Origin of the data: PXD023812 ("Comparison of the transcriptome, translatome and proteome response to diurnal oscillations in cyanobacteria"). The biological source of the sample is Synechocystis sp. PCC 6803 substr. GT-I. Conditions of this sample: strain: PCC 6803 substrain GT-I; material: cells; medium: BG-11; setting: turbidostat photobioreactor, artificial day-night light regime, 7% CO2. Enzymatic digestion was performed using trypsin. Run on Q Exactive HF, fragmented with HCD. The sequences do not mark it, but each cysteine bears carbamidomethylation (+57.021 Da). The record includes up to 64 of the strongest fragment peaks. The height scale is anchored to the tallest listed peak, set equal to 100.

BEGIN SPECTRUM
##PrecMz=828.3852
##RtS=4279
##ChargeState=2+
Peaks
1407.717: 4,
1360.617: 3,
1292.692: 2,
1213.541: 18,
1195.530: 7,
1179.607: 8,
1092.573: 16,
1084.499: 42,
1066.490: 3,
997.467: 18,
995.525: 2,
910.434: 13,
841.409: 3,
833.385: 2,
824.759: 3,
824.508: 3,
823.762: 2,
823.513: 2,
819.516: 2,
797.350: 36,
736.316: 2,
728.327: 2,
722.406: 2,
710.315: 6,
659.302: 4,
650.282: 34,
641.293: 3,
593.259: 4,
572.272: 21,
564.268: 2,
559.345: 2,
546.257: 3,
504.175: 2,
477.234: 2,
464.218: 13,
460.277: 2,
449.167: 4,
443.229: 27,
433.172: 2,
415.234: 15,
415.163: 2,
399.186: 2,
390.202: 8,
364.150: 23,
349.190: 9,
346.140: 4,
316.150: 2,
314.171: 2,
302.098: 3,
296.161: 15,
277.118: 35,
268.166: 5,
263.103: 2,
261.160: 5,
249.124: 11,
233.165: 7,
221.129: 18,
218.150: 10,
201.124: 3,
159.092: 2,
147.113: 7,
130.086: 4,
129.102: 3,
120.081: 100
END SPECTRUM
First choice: (-17.03)-QALFESSLFGEDMAK
Estimated confidence: almost certain
Calculated monoisotopic mass: 1654.7549 Da
Precursor error: +0.6 ppm
Protein: Ferredoxin-dependent glutamate synthase 1 (gltB, P55037)
Residues the ladder does not order: Q1-L3
What each peak is:
120.081: immonium F
129.102: y_1-18
130.086: y_1-17
147.113: y_1
201.124: y_2-17
218.150: y_2
233.165: int(LF-28)
249.124: int(FE-28)
261.160: int(LF)
268.166: a_3
277.118: int(FE)
296.161: b_3
302.098: int(GED)
346.140: int(FES-18)
349.190: y_3
364.150: int(FES)
390.202: int(LFE)
415.234: a_4
443.229: b_4
449.167: int(FGED)
464.218: y_4
477.234: int(LFES)
572.272: b_5
593.259: y_5
641.293: b_6-18
650.282: y_6
659.302: b_6
728.327: b_7-18
797.350: y_7
841.409: b_8-18
910.434: y_8
997.467: y_9
1066.490: y_10-18
1084.499: y_10
1195.530: y_11-18
1213.541: y_11
1360.617: y_12